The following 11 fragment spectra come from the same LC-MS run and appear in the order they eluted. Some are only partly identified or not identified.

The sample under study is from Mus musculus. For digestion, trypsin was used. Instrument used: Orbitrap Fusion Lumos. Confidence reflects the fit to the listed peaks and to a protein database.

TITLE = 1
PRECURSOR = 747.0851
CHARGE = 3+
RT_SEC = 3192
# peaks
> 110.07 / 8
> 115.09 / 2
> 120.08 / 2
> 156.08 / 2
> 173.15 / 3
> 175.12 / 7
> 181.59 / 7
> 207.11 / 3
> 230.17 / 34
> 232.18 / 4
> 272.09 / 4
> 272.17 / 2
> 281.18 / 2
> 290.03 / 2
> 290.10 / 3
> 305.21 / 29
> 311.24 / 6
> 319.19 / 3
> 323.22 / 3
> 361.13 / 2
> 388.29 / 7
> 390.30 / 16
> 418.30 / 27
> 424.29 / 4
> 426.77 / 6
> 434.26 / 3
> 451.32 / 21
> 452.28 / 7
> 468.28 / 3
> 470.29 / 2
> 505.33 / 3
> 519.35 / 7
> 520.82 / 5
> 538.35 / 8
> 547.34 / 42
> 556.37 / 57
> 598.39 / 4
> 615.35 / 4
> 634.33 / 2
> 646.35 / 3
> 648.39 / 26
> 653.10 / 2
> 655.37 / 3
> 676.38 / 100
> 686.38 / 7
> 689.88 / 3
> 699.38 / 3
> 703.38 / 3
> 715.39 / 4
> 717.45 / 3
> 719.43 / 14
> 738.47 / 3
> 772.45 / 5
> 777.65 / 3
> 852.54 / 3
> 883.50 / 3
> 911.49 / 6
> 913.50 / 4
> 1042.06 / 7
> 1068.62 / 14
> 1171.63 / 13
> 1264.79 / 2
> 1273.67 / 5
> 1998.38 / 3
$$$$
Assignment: [TMTpro]-K[TMTpro]DSEPGSSASFSK[TMTpro]
Probability: 90%
Modified residues: a TMTpro tag on the N-terminus, a TMTpro tag on K1 and a TMTpro tag on K13 | Elemental formula: C79[13C]21H162N18[15N]6O32 | Precursor error: +0.9 ppm | Intensity explained: 19% | Bonds covered: 7 of 12
Matched peaks: 120.08 (immonium F); 305.21 (tag ion); 426.77 (b2++); 451.32 (y1+); 470.29 (b3++); 538.35 (y2+); 655.37 (b7++); 689.88 (b8-H2O++); 772.45 (y4+); 852.54 (b2+); 913.50 (y6-NH3+); 1068.62 (b4+); 1171.63 (y9+)

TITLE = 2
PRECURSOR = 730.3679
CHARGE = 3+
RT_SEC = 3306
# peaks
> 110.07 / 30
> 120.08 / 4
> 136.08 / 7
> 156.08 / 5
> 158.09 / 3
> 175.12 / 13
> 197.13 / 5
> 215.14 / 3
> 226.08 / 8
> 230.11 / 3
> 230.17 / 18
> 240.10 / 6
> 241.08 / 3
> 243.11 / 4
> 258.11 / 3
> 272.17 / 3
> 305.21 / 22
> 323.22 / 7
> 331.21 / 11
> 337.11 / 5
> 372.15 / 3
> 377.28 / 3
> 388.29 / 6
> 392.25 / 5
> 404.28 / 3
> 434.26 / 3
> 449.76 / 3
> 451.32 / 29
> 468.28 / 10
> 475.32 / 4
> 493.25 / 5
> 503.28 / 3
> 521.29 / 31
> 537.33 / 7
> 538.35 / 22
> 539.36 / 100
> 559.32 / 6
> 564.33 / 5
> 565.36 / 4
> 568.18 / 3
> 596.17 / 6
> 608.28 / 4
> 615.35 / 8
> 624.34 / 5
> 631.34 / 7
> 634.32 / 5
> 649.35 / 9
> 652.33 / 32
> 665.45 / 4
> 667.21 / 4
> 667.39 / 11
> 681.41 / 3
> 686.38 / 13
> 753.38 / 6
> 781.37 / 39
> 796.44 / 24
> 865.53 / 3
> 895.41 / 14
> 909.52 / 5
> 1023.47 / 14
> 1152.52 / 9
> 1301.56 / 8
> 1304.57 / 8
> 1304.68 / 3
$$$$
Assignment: [TMTpro]-SEMENQEQIEESK[TMTpro]
Probability: 99%
Modified residues: a TMTpro tag on the N-terminus and a TMTpro tag on K13 | Elemental formula: C78[13C]14H151N19[15N]4O35S | Precursor error: +0.2 ppm | Intensity explained: 42% | Bonds covered: 12 of 12
Matched peaks: 305.21 (tag ion); 372.15 (internal ENQ); 392.25 (b1+); 451.32 (y1+); 503.28 (b2-H2O+); 521.29 (b2+); 538.35 (y2+); 624.34 (a3+); 634.32 (b3-H2O+); 652.33 (b3+); 667.39 (y3+); 753.38 (a4+); 781.37 (b4+); 796.44 (y4+); 895.41 (b5+); 909.52 (y5+); 1023.47 (b6+); 1152.52 (b7+)

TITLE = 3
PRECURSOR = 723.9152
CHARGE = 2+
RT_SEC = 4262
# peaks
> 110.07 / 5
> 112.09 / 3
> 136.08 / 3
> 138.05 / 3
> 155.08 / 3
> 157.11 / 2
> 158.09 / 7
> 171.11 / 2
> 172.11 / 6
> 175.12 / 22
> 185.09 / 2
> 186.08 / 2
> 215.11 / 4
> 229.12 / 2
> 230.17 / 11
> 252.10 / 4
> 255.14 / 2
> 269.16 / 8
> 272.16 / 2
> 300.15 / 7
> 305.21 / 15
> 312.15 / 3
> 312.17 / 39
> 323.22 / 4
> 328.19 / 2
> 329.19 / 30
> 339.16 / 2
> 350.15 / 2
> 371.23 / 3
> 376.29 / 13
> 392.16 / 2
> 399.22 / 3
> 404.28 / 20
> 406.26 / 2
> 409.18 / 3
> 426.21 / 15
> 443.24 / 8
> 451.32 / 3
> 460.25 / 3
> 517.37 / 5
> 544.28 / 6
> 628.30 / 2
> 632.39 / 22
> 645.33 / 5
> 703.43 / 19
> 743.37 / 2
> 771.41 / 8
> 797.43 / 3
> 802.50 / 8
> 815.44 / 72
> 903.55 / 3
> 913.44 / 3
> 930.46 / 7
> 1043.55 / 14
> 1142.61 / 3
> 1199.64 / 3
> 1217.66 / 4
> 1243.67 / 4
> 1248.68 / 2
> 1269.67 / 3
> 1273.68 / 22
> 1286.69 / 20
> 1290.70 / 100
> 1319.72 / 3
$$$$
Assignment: [TMTpro]-VLDAVTTNPGR
Probability: 99%
Modified residues: a TMTpro tag on the N-terminus | Elemental formula: C56[13C]7H108N16[15N]2O20 | Precursor error: -0.3 ppm | Intensity explained: 60% | Bonds covered: 9 of 10
Matched peaks: 112.09 (immonium R-NH3); 155.08 (internal PG); 157.11 (y1-H2O+); 158.09 (y1-NH3+); 171.11 (internal AV); 175.12 (y1+); 215.11 (y2-NH3+); 229.12 (internal LD); 272.16 (internal AVT); 300.15 (internal LDA); 305.21 (tag ion); 312.17 (y3-NH3+); 329.19 (y3+); 376.29 (a1+); 399.22 (internal LDAV); 404.28 (b1+); 426.21 (y4-NH3+); 443.24 (y4+); 517.37 (b2+); 544.28 (y5+); 628.30 (y6-NH3+); 632.39 (b3+); 645.33 (y6+); 703.43 (b4+); 797.43 (y8-H2O+); 802.50 (b5+); 815.44 (y8+); 903.55 (b6+); 913.44 (y9-NH3+); 930.46 (y9+); 1043.55 (y10+)

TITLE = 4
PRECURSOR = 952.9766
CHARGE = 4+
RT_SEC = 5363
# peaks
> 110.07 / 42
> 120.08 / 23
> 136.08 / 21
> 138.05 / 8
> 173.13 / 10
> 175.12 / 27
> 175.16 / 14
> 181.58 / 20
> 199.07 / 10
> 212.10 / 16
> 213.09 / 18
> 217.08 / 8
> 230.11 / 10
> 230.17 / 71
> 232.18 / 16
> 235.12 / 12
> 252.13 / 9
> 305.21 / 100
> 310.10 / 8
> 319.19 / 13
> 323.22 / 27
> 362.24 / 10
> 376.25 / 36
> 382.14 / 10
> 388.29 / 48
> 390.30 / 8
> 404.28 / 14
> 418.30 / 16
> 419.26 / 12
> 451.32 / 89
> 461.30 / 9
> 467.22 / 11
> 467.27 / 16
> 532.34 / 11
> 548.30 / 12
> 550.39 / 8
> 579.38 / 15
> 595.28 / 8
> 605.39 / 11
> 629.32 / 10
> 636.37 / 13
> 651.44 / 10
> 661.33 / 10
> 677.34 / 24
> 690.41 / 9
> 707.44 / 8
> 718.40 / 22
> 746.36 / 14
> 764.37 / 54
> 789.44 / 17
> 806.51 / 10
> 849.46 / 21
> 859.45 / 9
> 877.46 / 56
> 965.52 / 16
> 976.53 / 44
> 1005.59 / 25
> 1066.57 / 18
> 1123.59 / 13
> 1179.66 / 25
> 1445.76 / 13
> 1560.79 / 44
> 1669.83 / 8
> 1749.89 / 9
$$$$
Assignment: [TMTpro]-APYTLDTLHEDLQPPGTNC[Carbamidomethyl]ESEESIQQK[TMTpro]
Probability: 90%
Modified residues: a TMTpro tag on the N-terminus, carbamidomethylation on C19 and a TMTpro tag on K28 | Elemental formula: C151[13C]14H260N38[15N]4O58S | Precursor error: +0.4 ppm | Intensity explained: 36% | Bonds covered: 10 of 27
Matched peaks: 110.07 (immonium H); 136.08 (immonium Y); 252.13 (internal PPG); 305.21 (tag ion); 376.25 (b1+); 382.14 (internal HED); 451.32 (y1+); 467.22 (internal DTLH); 579.38 (y2+); 636.37 (b3+); 690.41 (y3-NH3+); 707.44 (y3+); 965.52 (b6+); 1066.57 (b7+); 1179.66 (b8+); 1445.76 (b10+); 1560.79 (b11+)

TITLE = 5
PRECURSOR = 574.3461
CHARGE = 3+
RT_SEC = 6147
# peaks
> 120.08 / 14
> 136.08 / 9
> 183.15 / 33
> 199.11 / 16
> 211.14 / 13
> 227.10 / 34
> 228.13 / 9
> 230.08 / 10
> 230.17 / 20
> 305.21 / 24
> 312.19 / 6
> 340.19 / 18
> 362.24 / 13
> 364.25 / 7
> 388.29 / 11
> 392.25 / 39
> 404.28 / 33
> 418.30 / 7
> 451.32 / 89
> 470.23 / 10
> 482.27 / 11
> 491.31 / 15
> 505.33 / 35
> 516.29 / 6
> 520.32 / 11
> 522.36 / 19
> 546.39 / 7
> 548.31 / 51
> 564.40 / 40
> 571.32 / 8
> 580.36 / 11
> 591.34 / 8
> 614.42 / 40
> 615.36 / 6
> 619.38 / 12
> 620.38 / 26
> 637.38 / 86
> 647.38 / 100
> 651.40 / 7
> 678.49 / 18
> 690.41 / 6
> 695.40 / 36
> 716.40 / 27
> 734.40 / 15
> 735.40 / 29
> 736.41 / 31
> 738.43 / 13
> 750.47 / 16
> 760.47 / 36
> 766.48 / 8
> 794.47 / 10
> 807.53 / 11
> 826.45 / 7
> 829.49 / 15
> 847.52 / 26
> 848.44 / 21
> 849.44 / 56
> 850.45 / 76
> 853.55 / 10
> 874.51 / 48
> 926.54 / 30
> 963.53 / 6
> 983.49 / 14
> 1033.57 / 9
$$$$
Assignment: [TMTpro]-GWVINPLGEK[TMTpro]
Probability: 99%
Modified residues: a TMTpro tag on the N-terminus and a TMTpro tag on K10 | Elemental formula: C68[13C]14H131N15[15N]4O20 | Precursor error: -0.2 ppm | Intensity explained: 34% | Bonds covered: 9 of 9
Matched peaks: 305.21 (tag ion); 362.24 (b1+); 451.32 (y1+); 520.32 (a2+); 548.31 (b2+); 580.36 (y2+); 637.38 (y3+); 647.38 (b3+); 750.47 (y4+); 760.47 (b4+); 847.52 (y5+); 874.51 (b5+)

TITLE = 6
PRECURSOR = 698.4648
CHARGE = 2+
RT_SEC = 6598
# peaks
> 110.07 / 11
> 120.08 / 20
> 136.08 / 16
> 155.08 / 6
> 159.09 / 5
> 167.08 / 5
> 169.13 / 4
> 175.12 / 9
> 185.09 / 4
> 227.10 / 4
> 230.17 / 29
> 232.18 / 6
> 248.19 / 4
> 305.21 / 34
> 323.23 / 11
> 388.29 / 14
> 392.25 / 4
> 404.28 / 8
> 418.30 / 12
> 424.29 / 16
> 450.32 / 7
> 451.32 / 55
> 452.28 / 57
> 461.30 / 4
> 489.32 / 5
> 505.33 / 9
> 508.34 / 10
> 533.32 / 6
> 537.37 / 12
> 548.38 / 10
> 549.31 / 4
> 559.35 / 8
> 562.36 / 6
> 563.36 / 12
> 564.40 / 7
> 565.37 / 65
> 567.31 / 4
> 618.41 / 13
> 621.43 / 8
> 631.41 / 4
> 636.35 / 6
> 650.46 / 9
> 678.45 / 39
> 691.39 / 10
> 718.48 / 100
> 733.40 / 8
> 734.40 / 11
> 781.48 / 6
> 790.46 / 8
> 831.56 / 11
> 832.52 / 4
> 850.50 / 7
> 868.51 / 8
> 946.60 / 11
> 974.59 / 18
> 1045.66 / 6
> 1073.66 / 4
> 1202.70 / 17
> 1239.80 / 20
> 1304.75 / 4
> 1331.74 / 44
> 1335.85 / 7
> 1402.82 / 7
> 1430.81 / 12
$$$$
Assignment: [TMTpro]-FIIPGIK[TMTpro]
Probability: 98%
Modified residues: a TMTpro tag on the N-terminus and a TMTpro tag on K7 | Elemental formula: C56[13C]14H116N10[15N]4O14 | Precursor error: +0.3 ppm | Intensity explained: 49% | Bonds covered: 6 of 6
Matched peaks: 120.08 (immonium F); 155.08 (internal PG); 305.21 (tag ion); 424.29 (a1+); 451.32 (y1+); 452.28 (b1+); 537.37 (a2+); 564.40 (y2+); 565.37 (b2+); 621.43 (y3+); 650.46 (a3+); 678.45 (b3+); 718.48 (y4+); 831.56 (y5+); 832.52 (b5+)

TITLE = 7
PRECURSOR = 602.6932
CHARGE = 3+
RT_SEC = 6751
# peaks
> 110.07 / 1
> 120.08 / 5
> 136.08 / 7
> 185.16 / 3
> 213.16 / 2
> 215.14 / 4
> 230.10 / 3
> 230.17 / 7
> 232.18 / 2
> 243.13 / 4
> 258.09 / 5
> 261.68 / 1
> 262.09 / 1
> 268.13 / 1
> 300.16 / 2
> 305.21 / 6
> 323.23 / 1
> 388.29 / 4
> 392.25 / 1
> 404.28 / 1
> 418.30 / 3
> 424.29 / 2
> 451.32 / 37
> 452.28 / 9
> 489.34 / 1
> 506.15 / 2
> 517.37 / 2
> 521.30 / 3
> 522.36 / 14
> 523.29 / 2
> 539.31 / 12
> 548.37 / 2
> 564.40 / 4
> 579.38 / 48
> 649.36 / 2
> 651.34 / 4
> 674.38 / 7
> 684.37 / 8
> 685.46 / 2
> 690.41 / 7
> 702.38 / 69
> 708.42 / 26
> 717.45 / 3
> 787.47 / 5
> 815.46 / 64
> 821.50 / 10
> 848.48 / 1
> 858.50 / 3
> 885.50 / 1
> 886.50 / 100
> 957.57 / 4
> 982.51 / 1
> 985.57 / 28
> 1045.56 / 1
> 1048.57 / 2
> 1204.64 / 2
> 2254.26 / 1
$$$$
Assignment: [TMTpro]-FSYLAVIEGAK[TMTpro]
Probability: 99%
Modified residues: a TMTpro tag on the N-terminus and a TMTpro tag on K11 | Elemental formula: C73[13C]14H138N14[15N]4O22 | Precursor error: -0.4 ppm | Intensity explained: 89% | Bonds covered: 10 of 10
Matched peaks: 120.08 (immonium F); 136.08 (immonium Y); 185.16 (internal VI-CO); 213.16 (internal VI); 215.14 (internal IE-CO); 243.13 (internal IE); 261.68 (y2++); 300.16 (internal IEG); 305.21 (tag ion); 424.29 (a1+); 451.32 (y1+); 452.28 (b1+); 521.30 (b2-H2O+); 522.36 (y2+); 539.31 (b2+); 579.38 (y3+); 674.38 (a3+); 684.37 (b3-H2O+); 690.41 (y4-H2O+); 702.38 (b3+); 708.42 (y4+); 787.47 (a4+); 815.46 (b4+); 821.50 (y5+); 858.50 (a5+); 886.50 (b5+); 957.57 (a6+); 985.57 (b6+)

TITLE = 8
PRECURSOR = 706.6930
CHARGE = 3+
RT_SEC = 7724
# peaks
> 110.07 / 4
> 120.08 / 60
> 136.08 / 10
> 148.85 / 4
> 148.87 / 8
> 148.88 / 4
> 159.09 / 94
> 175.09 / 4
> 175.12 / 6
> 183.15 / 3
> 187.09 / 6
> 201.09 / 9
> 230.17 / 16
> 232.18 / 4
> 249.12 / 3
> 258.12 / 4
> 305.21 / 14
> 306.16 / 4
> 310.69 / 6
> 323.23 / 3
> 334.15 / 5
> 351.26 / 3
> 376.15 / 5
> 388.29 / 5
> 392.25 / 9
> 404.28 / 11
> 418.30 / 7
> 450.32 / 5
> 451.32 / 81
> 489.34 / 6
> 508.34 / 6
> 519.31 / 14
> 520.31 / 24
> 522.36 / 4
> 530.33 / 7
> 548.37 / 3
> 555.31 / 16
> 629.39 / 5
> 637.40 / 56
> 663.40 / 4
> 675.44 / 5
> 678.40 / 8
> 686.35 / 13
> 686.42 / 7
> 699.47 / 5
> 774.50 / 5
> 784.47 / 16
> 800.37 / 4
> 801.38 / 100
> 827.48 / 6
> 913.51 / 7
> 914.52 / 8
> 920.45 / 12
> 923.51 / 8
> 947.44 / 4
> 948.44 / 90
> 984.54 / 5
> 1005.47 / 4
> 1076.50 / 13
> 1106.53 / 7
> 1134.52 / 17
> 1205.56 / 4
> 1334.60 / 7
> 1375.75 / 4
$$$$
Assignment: [TMTpro]-SYMDFWAEFWK[TMTpro]
Probability: 99%
Modified residues: a TMTpro tag on the N-terminus and a TMTpro tag on K11 | Elemental formula: C91[13C]14H142N16[15N]4O24S | Precursor error: -0.3 ppm | Intensity explained: 72% | Bonds covered: 10 of 10
Matched peaks: 120.08 (immonium F); 136.08 (immonium Y); 159.09 (immonium W); 201.09 (internal AE); 258.12 (internal WA); 305.21 (tag ion); 306.16 (internal FW-CO); 310.69 (y2-NH3++); 334.15 (internal FW); 392.25 (b1+); 451.32 (y1+); 555.31 (b2+); 637.40 (y2+); 686.35 (b3+); 784.47 (y3+); 801.38 (b4+); 913.51 (y4+); 920.45 (a5+); 948.44 (b5+); 984.54 (y5+); 1106.53 (a6+); 1134.52 (b6+); 1205.56 (b7+); 1334.60 (b8+)

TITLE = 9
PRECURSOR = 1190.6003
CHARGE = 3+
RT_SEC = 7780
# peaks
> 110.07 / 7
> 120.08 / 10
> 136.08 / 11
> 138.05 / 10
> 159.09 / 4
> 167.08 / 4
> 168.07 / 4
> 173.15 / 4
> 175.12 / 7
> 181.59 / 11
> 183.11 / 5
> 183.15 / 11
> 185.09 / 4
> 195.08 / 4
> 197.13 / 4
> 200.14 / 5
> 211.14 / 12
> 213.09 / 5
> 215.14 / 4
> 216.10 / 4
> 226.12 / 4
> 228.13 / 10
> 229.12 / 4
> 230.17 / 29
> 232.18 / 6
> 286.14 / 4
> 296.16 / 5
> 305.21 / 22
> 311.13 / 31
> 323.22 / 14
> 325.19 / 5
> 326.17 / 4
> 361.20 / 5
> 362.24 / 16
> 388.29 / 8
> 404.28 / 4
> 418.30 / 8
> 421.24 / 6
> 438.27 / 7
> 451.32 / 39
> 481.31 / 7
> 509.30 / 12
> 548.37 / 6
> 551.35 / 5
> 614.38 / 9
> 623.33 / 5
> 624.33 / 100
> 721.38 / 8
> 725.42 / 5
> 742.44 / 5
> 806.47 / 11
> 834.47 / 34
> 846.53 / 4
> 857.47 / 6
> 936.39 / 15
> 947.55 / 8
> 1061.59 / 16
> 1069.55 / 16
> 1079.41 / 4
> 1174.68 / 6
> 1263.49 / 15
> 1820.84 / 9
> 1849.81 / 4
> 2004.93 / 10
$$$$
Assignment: [TMTpro]-GFDPLLNLVLDGTMEYM[Oxidation]RDPDDQYK[TMTpro]
Probability: 50%
Alternatives: [TMTpro]-GFDPLLNLVLDGTM[Oxidation]EYMRDPDDQYK[TMTpro] (50%)
Too few site-determining ions to place the modification firmly.
Matched peaks, taking the likeliest candidate: 120.08 (immonium F); 136.08 (immonium Y); 183.15 (internal PL-CO); 185.09 (internal DP-CO); 200.14 (internal LN-CO); 211.14 (internal PL); 213.09 (internal DP); 228.13 (internal LN); 229.12 (internal LD); 286.14 (internal LDG); 305.21 (tag ion); 326.17 (internal DPL); 362.24 (b1+); 438.27 (internal PLLN); 451.32 (y1+); 481.31 (a2+); 509.30 (b2+); 551.35 (internal PLLNL); 614.38 (y2+); 624.33 (b3+); 721.38 (b4+); 725.42 (y3-NH3+); 742.44 (y3+); 806.47 (a5+); 834.47 (b5+); 857.47 (y4+); 947.55 (b6+); 1061.59 (b7+); 1069.55 (y6+); 1174.68 (b8+); 2004.93 (y14-CH4SO+)

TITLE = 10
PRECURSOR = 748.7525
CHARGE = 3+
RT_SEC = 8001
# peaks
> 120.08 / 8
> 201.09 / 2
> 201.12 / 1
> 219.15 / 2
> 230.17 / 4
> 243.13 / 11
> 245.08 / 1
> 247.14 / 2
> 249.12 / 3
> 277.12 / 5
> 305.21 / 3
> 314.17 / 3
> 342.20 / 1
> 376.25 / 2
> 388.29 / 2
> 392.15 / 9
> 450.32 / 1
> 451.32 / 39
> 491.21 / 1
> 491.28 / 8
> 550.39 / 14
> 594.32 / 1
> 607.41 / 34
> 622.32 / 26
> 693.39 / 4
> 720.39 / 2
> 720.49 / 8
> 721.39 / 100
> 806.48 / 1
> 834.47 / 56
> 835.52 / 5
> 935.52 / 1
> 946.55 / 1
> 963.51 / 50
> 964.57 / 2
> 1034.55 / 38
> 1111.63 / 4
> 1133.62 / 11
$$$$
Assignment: [TMTpro]-ADMVIEAVFEDLGVK[TMTpro]
Probability: 99%
Modified residues: a TMTpro tag on the N-terminus and a TMTpro tag on K15 | Elemental formula: C89[13C]14H168N18[15N]4O30S | Precursor error: -0.5 ppm | Intensity explained: 98% | Bonds covered: 14 of 14
Matched peaks: 120.08 (immonium F); 201.09 (internal EA); 219.15 (internal VF-CO); 243.13 (internal IE); 245.08 (internal ED); 247.14 (internal VF); 249.12 (internal FE-CO); 277.12 (internal FE); 305.21 (tag ion); 314.17 (internal IEA); 342.20 (internal VIE); 376.25 (b1+); 392.15 (internal FED); 451.32 (y1+); 491.21 (internal VFED); 491.28 (b2+); 550.39 (y2+); 594.32 (a3+); 607.41 (y3+); 622.32 (b3+); 693.39 (a4+); 720.49 (y4+); 721.39 (b4+); 806.48 (a5+); 834.47 (b5+); 835.52 (y5+); 935.52 (a6+); 946.55 (y6-H2O+); 963.51 (b6+); 964.57 (y6+); 1034.55 (b7+); 1111.63 (y7+); 1133.62 (b8+)

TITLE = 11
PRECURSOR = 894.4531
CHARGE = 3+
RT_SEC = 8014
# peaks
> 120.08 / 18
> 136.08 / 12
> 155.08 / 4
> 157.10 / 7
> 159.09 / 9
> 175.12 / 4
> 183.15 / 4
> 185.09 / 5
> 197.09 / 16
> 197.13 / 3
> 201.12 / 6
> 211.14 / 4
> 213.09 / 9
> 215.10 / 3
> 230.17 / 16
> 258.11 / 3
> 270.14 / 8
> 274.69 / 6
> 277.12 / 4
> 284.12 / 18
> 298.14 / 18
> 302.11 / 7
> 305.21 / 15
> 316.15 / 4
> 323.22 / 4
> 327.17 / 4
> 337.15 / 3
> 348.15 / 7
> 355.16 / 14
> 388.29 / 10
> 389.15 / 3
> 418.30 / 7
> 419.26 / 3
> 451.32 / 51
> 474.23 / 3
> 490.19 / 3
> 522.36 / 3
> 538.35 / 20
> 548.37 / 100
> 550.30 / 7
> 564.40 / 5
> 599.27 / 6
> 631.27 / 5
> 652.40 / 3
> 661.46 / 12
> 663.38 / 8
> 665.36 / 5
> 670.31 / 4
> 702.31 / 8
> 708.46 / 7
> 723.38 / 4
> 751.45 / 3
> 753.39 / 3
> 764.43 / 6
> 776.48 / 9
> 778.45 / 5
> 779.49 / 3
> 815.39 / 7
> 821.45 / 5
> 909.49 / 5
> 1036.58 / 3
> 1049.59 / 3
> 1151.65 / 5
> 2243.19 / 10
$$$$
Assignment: [Acetyl]-ATTPDAAFEALMNGVTSWDLPK[TMTpro]
Probability: 90%
Modified residues: acetylation on the N-terminus and a TMTpro tag on K22 | Elemental formula: C114[13C]7H186N26[15N]2O38S | Precursor error: -0.2 ppm | Intensity explained: 65% | Bonds covered: 9 of 21
Matched peaks: 120.08 (immonium F); 157.10 (internal GV); 159.09 (immonium W); 183.15 (internal LP-CO); 185.09 (internal PD-CO); 197.09 (b2-H2O+); 201.12 (internal VT); 211.14 (internal LP); 213.09 (internal PD); 215.10 (b2+); 258.11 (internal DAA); 274.69 (y2++); 277.12 (internal FE); 284.12 (internal PDA); 298.14 (b3-H2O+); 302.11 (internal WD); 305.21 (tag ion); 316.15 (b3+); 348.15 (internal AFE); 355.16 (internal PDAA); 389.15 (internal SWD); 451.32 (y1+); 474.23 (internal VTSW); 490.19 (internal TSWD); 548.37 (y2+); 599.27 (b6+); 631.27 (internal PDAAFE); 661.46 (y3+); 670.31 (b7+); 776.48 (y4+); 1049.59 (y6+)